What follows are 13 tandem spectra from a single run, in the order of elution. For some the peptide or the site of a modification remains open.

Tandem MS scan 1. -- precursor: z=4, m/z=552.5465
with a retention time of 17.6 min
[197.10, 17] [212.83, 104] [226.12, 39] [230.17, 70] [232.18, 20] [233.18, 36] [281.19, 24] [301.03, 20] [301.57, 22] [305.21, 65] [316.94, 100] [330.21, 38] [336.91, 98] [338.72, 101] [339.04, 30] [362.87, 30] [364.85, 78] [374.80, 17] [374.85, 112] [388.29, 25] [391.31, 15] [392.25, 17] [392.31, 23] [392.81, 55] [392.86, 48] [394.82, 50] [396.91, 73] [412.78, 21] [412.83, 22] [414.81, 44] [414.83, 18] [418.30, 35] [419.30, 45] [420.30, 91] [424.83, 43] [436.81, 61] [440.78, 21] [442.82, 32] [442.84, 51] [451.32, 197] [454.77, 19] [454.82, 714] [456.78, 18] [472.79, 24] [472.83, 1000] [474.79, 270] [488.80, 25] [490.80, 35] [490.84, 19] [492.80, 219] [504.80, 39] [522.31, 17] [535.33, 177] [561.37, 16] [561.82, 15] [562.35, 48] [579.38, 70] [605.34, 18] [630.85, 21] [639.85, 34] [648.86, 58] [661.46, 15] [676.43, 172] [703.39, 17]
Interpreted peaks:
451.32: y1 +K[TMTpro]
579.38: y2 +Q
676.43: y3 +P
338.72: y3^2+
392.25: b1 +[TMTpro]-S
412.78: b2^2+ +K[TMTpro]
561.37: y2-H2O
562.35: y2-NH3
330.21: y3-NH3^2+
504.80: b4-H3PO4^2+
561.82: b5-H3PO4^2+
605.34: b6-H3PO4^2+
648.86: b7-H3PO4^2+
305.21: cleaved tag
Assignment: [TMTpro]-SK[TMTpro]S[Phospho]DNSSHPQK[TMTpro] [probable, 95%]
Matched intensity: 17%
Bonds covered: 5 of 10

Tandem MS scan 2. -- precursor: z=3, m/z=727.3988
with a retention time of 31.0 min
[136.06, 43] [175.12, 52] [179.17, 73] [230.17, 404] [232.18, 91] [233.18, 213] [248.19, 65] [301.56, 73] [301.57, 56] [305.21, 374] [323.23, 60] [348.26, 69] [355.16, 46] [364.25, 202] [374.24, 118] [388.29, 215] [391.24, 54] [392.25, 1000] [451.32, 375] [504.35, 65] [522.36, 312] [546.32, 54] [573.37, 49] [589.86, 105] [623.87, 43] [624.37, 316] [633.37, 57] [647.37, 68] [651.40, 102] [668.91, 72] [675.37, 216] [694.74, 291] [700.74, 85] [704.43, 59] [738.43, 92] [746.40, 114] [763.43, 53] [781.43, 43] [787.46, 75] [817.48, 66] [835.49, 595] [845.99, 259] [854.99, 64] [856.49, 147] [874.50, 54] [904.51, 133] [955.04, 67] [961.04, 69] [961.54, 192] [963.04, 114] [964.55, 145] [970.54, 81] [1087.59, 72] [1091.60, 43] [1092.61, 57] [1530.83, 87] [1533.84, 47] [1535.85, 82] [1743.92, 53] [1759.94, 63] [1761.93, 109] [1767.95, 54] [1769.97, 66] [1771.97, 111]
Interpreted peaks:
451.32: y1 +K[TMTpro]
522.36: y2 +A
651.40: y3 +E
738.43: y4 +S
835.49: y5 +P
392.25: b1 +[TMTpro]-S
546.32: b3 +PG
675.37: b4 +E
746.40: b5 +A
589.86: b6^2+ +K[TMTpro]
504.35: y2-H2O
817.48: y5-H2O
904.51: y6-H3PO4
668.91: y7-H3PO4^2+
704.43: y8-H3PO4^2+
845.99: y11-H3PO4^2+
624.37: b7-H3PO4^2+
364.25: a1
647.37: a4
694.74: precursor-H3PO4^3+
355.16: internal PGEA
787.46: internal PGEAK[TMTpro]
305.21: cleaved tag
Assignment: [TMTpro]-SPGEAK[TMTpro]S[Phospho]PSEAK[TMTpro] [confident, 99%]
Matched intensity: 58%
Bonds covered: 10 of 11

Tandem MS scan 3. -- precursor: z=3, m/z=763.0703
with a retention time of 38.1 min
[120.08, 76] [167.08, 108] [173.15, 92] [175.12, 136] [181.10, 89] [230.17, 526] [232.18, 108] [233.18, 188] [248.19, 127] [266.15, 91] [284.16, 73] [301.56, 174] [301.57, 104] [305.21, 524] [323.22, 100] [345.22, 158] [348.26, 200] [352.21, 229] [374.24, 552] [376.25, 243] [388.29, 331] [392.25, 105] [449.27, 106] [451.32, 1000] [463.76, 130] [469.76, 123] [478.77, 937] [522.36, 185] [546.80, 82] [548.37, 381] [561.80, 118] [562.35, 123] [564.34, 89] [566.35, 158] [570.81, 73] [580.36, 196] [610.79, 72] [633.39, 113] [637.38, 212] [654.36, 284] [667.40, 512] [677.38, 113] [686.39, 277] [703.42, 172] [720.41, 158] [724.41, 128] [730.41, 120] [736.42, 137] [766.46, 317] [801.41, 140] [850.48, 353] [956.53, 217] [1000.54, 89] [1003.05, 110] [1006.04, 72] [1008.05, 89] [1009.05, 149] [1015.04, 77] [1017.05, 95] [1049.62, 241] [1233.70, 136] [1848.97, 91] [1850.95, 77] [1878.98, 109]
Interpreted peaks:
451.32: y1 +K[TMTpro]
580.36: y2 +E
667.40: y3 +S
766.46: y4 +V
1049.62: y7 +PSV
1233.70: y9 +PS
376.25: b1 +[TMTpro]-A
703.42: b5
352.21: b5^2+
562.35: y2-H2O
686.39: b5-NH3
956.53: b8-H3PO4
478.77: b8-H3PO4^2+
570.81: b10-H3PO4^2+
610.79: b10-H2O^2+
348.26: a1
730.41: precursor-H3PO4^3+
266.15: internal PSV-H2O
284.16: internal PSV
305.21: cleaved tag
Assignment: [TMTpro]-AGGGRPSS[Phospho]PSPSVVSEK[TMTpro] [probable, 85%] or [TMTpro]-AGGGRPS[Phospho]SPSPSVVSEK[TMTpro] [unlikely, 15%]
These differ only in where the modification sits.
Matched intensity: 45%
Bonds covered: 8 of 16

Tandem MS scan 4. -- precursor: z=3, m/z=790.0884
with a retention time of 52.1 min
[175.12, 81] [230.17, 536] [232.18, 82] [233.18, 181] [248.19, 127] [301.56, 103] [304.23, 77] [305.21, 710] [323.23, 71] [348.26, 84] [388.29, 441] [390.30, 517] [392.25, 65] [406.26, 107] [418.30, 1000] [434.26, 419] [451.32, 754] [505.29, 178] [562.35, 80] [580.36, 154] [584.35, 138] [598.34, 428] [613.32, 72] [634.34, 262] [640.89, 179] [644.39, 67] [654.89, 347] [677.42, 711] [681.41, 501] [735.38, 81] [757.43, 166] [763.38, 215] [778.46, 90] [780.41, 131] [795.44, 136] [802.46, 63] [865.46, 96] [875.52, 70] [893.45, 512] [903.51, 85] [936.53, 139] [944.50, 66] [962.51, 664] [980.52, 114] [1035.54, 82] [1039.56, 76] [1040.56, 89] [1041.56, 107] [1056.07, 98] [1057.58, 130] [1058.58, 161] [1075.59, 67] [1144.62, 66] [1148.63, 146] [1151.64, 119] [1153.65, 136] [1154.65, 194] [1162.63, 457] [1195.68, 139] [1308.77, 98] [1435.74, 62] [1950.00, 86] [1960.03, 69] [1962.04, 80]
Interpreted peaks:
451.32: y1 +K[TMTpro]
580.36: y2 +E
681.41: y3 +T
434.26: b1 +[TMTpro]-E
505.29: b2 +A
634.34: b3 +E
763.38: b4 +E
1195.68: b5 +K[TMTpro]
598.34: b5^2+
1308.77: b6 +L
654.89: b6^2+
562.35: y2-H2O
865.46: y5-H3PO4
962.51: y6-H3PO4
1075.59: y7-H3PO4
795.44: b9-H3PO4^2+
406.26: a1
735.38: a4
757.43: precursor-H3PO4^3+
305.21: cleaved tag
Assignment: [TMTpro]-EAEEK[TMTpro]LPS[Phospho]DTEK[TMTpro] [confident, 99%]
Matched intensity: 41%
Bonds covered: 9 of 11
Probable co-eluting peptide: [TMTpro]-LPEGTTPEK[TMTpro] [z=2] - b3 644.39, y3 677.42, y4 778.46, b5 802.46, b6 903.51, y6 936.53, y8 1162.63

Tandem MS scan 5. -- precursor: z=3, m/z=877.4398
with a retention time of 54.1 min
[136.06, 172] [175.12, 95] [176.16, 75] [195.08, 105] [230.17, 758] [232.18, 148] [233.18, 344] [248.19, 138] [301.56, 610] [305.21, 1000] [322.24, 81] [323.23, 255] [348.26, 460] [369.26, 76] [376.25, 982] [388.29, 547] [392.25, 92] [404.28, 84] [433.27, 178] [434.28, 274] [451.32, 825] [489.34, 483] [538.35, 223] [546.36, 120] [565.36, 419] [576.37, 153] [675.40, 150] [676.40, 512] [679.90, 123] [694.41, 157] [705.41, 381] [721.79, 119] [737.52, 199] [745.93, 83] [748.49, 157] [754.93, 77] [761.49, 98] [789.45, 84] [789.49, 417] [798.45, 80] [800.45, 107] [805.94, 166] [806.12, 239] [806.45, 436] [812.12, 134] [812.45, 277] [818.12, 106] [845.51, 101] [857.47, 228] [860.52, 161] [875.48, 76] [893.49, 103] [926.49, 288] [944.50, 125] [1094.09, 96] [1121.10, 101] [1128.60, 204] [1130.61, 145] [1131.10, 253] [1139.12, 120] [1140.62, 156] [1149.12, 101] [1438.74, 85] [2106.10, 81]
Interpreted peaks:
451.32: y1 +K[TMTpro]
565.36: y2 +N
694.41: y3 +E
857.47: y4 +Y
376.25: b1 +[TMTpro]-A
489.34: b2 +L
576.37: b3 +S
705.41: b4 +E
806.45: b5 +T
893.49: b6 +S
926.49: y5-H3PO4
679.90: y6-H3PO4^2+
875.48: b6-H2O
754.93: b9-H3PO4^2+
348.26: a1
305.21: cleaved tag
Assignment: [TMTpro]-ALSETSS[Phospho]NK[TMTpro]S[Phospho]YENK[TMTpro] [probable, 90%]
Matched intensity: 41%
Bonds covered: 10 of 13

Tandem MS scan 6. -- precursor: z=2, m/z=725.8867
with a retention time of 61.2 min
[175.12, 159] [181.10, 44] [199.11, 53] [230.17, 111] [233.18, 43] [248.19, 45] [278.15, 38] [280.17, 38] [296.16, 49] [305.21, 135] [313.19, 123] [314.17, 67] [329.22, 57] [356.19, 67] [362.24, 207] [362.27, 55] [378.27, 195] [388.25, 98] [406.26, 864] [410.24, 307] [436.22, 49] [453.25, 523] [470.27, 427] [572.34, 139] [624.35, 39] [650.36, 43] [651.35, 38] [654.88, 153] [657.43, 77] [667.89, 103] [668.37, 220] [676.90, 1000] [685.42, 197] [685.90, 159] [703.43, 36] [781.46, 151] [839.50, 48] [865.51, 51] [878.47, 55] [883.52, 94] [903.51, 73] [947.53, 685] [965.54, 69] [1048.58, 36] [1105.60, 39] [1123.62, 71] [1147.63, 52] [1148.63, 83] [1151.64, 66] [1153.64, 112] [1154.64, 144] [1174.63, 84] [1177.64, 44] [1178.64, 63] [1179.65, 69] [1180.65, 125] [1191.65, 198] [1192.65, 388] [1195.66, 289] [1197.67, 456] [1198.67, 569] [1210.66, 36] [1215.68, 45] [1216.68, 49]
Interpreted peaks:
175.12: y1 +R
470.27: y4 +PPT
668.37: y6 +PT
781.46: y7 +L
406.26: b1 +[TMTpro]-T
356.19: y3-NH3
453.25: y4-NH3
650.36: y6-H2O
651.35: y6-NH3
947.53: y9-H3PO4
572.34: b3-H3PO4
685.42: b4-H3PO4
883.52: b6-H3PO4
378.27: a1
676.90: precursor-H3PO4^2+
181.10: internal PT-H2O
199.11: internal PT
278.15: internal PTP-H2O
296.16: internal PTP
305.21: cleaved tag
Assignment: [TMTpro]-TPS[Phospho]LPTPPTR [confident, 98%]
Matched intensity: 50%
Bonds covered: 5 of 9

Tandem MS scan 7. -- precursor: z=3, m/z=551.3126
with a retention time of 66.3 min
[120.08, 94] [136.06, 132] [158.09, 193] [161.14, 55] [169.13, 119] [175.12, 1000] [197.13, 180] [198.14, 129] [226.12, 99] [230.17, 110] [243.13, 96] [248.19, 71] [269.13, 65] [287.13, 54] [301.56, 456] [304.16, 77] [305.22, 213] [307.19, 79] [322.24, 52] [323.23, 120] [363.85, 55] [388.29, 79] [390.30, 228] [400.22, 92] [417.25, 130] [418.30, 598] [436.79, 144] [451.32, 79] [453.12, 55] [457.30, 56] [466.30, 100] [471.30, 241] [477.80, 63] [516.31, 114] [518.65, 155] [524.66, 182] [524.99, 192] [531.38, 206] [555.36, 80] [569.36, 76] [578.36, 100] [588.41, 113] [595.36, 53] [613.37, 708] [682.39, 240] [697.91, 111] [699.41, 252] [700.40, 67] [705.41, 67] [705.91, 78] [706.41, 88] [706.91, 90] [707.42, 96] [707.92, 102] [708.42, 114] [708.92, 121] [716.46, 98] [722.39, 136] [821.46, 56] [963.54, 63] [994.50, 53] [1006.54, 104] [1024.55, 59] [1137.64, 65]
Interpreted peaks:
175.12: y1 +R
304.16: y2 +E
417.25: y3 +L
516.31: y4 +V
613.37: y5 +P
307.19: y5^2+
418.30: b1 +[TMTpro]-L
531.38: b2 +L
588.41: b3 +G
716.46: b4 +Q
436.79: b5^2+ +R
158.09: y1-NH3
287.13: y2-NH3
400.22: y3-NH3
595.36: y5-H2O
682.39: y6-H3PO4
471.30: b6-H3PO4^2+
569.36: b8-H3PO4^2+
390.30: a1
518.65: precursor-H3PO4^3+
169.13: internal PV-CO
197.13: internal PV
243.13: internal LE
305.22: cleaved tag
Assignment: [TMTpro]-LLGQRS[Phospho]PVLER [confident, 99%]
Matched intensity: 56%
Bonds covered: 10 of 10

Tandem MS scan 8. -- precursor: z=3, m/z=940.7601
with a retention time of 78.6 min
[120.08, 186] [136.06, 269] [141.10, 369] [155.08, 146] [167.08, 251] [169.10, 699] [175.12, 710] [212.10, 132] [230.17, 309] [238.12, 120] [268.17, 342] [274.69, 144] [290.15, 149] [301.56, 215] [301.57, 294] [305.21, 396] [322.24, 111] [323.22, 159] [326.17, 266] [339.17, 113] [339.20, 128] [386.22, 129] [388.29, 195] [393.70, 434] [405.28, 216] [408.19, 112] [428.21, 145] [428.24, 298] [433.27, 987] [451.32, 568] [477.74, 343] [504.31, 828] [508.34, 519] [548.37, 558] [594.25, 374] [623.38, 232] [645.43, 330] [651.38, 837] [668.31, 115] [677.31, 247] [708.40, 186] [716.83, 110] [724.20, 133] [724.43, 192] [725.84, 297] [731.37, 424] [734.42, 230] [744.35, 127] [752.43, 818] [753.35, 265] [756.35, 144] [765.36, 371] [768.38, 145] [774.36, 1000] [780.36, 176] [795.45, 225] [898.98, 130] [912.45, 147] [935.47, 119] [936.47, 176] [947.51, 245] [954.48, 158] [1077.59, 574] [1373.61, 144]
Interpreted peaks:
175.12: y1 +R
290.15: y2 +D
393.70: y7^2+
433.27: b1 +[TMTpro]-Q
504.31: b2 +A
651.38: b3 +F
752.43: b4 +T
1077.59: b7 +PID
428.24: y3-H2O
768.38: y7-H2O
428.21: y8-H3PO4^2+
954.48: y9-H3PO4
477.74: y9-H3PO4^2+
734.42: b4-H2O
405.28: a1
623.38: a3
724.43: a4
326.17: internal PID
339.17: internal PPSG
120.08: imm. F
305.21: cleaved tag
Assignment: [TMTpro]-QAFTPIDPPSGS[Phospho]ADVS[Phospho]PAGDRDR [possible, 50%] or [TMTpro]-QAFTPIDPPS[Phospho]GSADVS[Phospho]PAGDRDR [possible, 40%]
These differ only in where the modification sits.

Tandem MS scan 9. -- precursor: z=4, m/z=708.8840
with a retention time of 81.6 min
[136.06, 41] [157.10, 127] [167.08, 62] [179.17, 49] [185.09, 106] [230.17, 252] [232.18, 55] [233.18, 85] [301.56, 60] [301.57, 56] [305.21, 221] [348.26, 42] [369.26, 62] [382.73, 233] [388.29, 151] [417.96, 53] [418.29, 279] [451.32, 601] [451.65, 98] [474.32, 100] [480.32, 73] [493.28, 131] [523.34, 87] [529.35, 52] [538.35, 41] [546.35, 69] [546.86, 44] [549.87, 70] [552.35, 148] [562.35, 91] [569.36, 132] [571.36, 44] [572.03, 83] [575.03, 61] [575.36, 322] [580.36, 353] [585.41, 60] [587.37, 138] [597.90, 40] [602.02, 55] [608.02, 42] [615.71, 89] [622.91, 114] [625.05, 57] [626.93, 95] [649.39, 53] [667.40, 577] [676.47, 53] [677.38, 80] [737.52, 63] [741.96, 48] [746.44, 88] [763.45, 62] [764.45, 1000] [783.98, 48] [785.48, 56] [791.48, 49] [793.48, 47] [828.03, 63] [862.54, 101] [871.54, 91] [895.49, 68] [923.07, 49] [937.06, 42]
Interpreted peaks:
451.32: y1 +K[TMTpro]
580.36: y2 +E
667.40: y3 +S
764.45: y4 +P
382.73: y4^2+
895.49: y5 +M
737.52: b1 +[TMTpro]-K[TMTpro]
369.26: b1^2+
585.41: b2^2+ +K[TMTpro]
562.35: y2-H2O
649.39: y3-H2O
746.44: y4-H2O
626.93: b3-H3PO4^2+
676.47: b4-H3PO4^2+
157.10: internal PS-CO
167.08: internal PS-H2O
185.09: internal PS
305.21: cleaved tag
Assignment: [TMTpro]-K[TMTpro]K[TMTpro]T[Phospho]VS[Phospho]FSSMPSEK[TMTpro] [possible, 40%] or [TMTpro]-K[TMTpro]K[TMTpro]T[Phospho]VSFS[Phospho]SMPSEK[TMTpro] [unlikely, 30%] or [TMTpro]-K[TMTpro]K[TMTpro]T[Phospho]VSFSS[Phospho]MPSEK[TMTpro] [unlikely, 25%]
These differ only in where the modification sits.

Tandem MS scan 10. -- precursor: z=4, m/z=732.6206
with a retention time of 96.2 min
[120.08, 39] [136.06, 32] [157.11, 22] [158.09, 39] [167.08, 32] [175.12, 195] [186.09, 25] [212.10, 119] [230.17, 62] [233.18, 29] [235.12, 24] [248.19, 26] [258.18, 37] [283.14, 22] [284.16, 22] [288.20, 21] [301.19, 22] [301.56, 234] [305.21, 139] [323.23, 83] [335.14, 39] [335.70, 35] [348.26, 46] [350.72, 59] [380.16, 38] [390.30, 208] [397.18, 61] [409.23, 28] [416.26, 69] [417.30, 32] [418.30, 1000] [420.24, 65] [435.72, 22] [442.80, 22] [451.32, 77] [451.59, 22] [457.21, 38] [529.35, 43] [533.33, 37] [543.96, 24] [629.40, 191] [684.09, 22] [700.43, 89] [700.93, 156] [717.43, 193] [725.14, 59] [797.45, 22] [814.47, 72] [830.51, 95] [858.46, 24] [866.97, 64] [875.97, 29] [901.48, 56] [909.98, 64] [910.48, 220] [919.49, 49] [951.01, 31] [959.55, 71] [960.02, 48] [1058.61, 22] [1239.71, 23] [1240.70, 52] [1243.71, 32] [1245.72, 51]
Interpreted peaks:
175.12: y1 +R
288.20: y2 +I
416.26: y3 +Q
529.35: y4 +I
717.43: y6 +ST
830.51: y7 +L
959.55: y8 +E
418.30: b1 +[TMTpro]-I
629.40: b3 +PN
700.43: b4 +A
814.47: b5 +N
157.11: y1-H2O
158.09: y1-NH3
797.45: b5-NH3
390.30: a1
186.09: internal NA
212.10: internal PN
283.14: internal PNA
397.18: internal PNAN
305.21: cleaved tag
Assignment: [TMTpro]-IPNANVS[Phospho]GSHRGS[Phospho]VQELSTIQIR [possible, 40%] or [TMTpro]-IPNANVSGS[Phospho]HRGS[Phospho]VQELSTIQIR [unlikely, 35%] or [TMTpro]-IPNANVS[Phospho]GS[Phospho]HRGSVQELSTIQIR [unlikely, 25%]
These differ only in where the modification sits.

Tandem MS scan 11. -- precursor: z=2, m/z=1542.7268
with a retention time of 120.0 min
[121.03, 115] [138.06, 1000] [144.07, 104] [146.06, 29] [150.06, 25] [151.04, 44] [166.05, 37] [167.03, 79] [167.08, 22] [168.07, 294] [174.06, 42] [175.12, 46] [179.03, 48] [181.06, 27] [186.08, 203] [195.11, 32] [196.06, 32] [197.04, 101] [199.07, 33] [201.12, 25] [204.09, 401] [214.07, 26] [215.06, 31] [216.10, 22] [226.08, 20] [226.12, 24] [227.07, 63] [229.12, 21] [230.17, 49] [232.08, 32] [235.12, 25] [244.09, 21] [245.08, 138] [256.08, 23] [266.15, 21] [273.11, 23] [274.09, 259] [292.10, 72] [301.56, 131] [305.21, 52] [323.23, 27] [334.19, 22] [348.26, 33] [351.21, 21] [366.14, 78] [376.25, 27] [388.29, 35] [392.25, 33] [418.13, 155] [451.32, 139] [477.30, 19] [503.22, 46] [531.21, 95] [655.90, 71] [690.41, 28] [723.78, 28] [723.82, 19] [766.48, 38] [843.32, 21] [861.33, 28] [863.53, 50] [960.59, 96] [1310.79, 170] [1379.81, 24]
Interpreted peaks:
451.32: y1 +K[TMTpro]
766.48: y4 +PAF
863.53: y5 +P
960.59: y6 +P
1310.79: y9 +PPR
174.06: b1 +[Acetyl]-M
418.13: b3 +ED
531.21: b4 +I
861.33: b7 +DQS
1379.81: y10-H3PO4
843.32: b7-H2O
146.06: a1
503.22: a4
305.21: cleaved tag
Assignment: [Acetyl]-MEDIDQSSLVSSSADS[Phospho]PPRPPPAFK[TMTpro] [probable, 90%]
Matched intensity: 19%
Bonds covered: 9 of 24

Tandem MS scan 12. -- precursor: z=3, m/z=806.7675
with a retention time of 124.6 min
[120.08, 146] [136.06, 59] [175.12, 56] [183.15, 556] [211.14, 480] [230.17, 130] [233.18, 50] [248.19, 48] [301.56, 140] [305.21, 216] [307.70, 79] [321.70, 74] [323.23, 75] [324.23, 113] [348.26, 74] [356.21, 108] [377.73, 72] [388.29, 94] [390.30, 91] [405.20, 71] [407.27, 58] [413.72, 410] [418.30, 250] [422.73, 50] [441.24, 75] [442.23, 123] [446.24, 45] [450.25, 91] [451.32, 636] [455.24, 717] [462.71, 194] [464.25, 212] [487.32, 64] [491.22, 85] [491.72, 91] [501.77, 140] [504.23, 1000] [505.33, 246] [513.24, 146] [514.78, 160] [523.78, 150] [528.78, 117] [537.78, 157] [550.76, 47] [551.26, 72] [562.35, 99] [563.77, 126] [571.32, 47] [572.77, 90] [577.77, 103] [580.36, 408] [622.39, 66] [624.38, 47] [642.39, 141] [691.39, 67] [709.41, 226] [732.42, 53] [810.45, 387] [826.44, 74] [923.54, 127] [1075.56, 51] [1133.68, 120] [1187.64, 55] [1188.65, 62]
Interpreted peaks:
451.32: y1 +K[TMTpro]
580.36: y2 +E
709.41: y3 +E
810.45: y4 +T
923.54: y5 +L
1133.68: y7 +PL
418.30: b1 +[TMTpro]-L
505.33: b2 +S
642.39: b3 +H
321.70: b3^2+
405.20: b4^2+ +S[Phospho]
462.71: b5^2+ +D
513.24: b6^2+ +T
562.35: y2-H2O
691.39: y3-H2O
487.32: b2-H2O
624.38: b3-H2O
356.21: b4-H3PO4^2+
826.44: b5-H3PO4
413.72: b5-H3PO4^2+
464.25: b6-H3PO4^2+
504.23: b6-H2O^2+
537.78: b7-H3PO4^2+
577.77: b7-H2O^2+
1187.64: b8-H3PO4
390.30: a1
183.15: internal IP-CO
211.14: internal IP
324.23: internal IPL
120.08: imm. F
305.21: cleaved tag
1188.65: b8-H3PO4 M+1
Assignment: [TMTpro]-LSHS[Phospho]DTFIPLLTEEK[TMTpro] [confident, 99%]
Matched intensity: 68%
Bonds covered: 12 of 14

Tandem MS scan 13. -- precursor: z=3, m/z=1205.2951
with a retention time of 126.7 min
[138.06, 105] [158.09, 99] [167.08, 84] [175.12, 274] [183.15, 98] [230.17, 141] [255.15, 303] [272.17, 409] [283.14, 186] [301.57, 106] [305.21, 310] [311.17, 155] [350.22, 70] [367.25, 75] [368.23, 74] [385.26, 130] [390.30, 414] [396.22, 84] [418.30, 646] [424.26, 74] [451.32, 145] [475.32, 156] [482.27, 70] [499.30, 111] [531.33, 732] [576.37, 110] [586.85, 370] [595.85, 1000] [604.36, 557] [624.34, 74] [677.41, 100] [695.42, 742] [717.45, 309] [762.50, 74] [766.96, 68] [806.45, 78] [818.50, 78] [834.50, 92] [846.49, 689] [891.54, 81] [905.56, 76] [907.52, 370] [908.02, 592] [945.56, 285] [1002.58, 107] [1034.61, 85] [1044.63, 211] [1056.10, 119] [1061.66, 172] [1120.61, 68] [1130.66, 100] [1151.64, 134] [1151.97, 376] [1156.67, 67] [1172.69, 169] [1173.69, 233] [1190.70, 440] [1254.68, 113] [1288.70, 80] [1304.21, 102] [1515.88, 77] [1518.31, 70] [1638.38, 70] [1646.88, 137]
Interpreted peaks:
175.12: y1 +R
272.17: y2 +P
385.26: y3 +I
499.30: y4 +N
695.42: y6 +PV
1061.66: y9 +PIR
531.33: y9^2+
1190.70: y10 +E
595.85: y10^2+
907.52: y16^2+
418.30: b1 +[TMTpro]-I
475.32: b2 +G
604.36: b3 +E
717.45: b4 +L
846.49: b5 +E
945.56: b6 +V
1002.58: b7 +G
158.09: y1-NH3
255.15: y2-NH3
367.25: y3-H2O
368.23: y3-NH3
482.27: y4-NH3
834.50: y7-NH3
1044.63: y9-NH3
1172.69: y10-H2O
586.85: y10-H2O^2+
1288.70: y11-NH3
390.30: a1
576.37: a3
818.50: a5
283.14: internal PGQ
311.17: internal PVN
396.22: internal PGQI
424.26: internal PVNI
624.34: internal PGQIID
677.41: internal PIRPVN
305.21: cleaved tag
908.02: y16^2+ M+1
1173.69: y10-H2O M+1
Assignment: [TMTpro]-IGELEVGQM[Oxidation]ENIS[Phospho]PGQIIDEPIRPVNIPR [confident, 99%]
Matched intensity: 81%
Bonds covered: 15 of 28

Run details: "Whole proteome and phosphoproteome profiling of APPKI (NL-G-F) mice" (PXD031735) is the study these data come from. Sampled organism(s): Mus musculus. Digestion enzyme: trypsin. Spectra were recorded on Q Exactive HF using HCD fragmentation.